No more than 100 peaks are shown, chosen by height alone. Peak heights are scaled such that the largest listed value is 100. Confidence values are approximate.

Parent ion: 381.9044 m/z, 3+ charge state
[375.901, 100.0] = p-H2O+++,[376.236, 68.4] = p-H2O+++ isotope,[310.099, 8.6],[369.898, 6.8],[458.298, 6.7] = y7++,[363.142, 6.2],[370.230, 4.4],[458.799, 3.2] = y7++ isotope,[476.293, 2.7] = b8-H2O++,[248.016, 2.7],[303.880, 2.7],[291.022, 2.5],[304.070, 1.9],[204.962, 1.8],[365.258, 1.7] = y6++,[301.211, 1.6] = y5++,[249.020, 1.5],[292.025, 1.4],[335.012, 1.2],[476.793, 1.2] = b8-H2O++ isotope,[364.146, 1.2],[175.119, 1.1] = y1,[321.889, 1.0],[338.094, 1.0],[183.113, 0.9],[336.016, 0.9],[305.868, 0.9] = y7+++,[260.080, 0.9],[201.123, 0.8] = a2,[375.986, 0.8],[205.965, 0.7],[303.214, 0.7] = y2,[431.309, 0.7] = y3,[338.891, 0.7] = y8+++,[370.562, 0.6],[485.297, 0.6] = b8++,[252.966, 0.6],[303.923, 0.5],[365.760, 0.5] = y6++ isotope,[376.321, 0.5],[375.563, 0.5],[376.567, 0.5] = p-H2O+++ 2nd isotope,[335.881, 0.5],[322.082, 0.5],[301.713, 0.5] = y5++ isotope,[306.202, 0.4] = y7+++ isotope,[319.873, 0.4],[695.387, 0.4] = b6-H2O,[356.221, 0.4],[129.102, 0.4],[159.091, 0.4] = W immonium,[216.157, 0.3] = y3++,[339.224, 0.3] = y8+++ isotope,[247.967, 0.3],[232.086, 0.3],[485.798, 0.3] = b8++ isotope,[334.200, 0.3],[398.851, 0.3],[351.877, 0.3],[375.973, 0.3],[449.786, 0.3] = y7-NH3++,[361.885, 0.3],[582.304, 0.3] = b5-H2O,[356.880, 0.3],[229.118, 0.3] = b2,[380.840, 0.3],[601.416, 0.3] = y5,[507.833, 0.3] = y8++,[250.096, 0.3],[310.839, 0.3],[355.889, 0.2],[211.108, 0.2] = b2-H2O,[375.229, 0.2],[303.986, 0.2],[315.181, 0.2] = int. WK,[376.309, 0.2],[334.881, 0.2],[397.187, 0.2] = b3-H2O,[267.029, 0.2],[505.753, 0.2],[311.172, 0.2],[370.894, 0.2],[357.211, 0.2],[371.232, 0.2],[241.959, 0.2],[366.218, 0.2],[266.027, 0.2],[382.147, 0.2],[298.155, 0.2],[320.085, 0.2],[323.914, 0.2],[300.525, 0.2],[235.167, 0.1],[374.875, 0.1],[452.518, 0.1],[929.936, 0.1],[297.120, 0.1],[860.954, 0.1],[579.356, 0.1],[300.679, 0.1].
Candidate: EVWKGIKKR - 0.99
Modifications: none | Chemical formula: C53H90N16O12 | Calculated monoisotopic mass: 1142.6924 Da | Share of listed intensity explained: 76% | Bonds covered: 7 of 8 | Protein match: 18S rRNA aminocarboxypropyltransferase (TSR3, Q9UJK0) | Location: 301-309 | Protein's organism: Homo sapiens | Neutral mass: 1142.691 Da

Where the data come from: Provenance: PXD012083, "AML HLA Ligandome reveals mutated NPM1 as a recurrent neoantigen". This one is from Homo sapiens. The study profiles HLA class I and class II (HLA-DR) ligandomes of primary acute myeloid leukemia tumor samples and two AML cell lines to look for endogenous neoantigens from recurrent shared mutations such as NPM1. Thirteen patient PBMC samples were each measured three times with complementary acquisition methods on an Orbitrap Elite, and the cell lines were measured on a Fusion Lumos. Recorded for this sample: material: peripheral blood mononuclear cells; clinical group: acute myeloid leukemia; extract: HLA-bound peptides (immunoprecipitation). No protease step here; the peptides were measured undigested. For these spectra the fragmentation method was CID.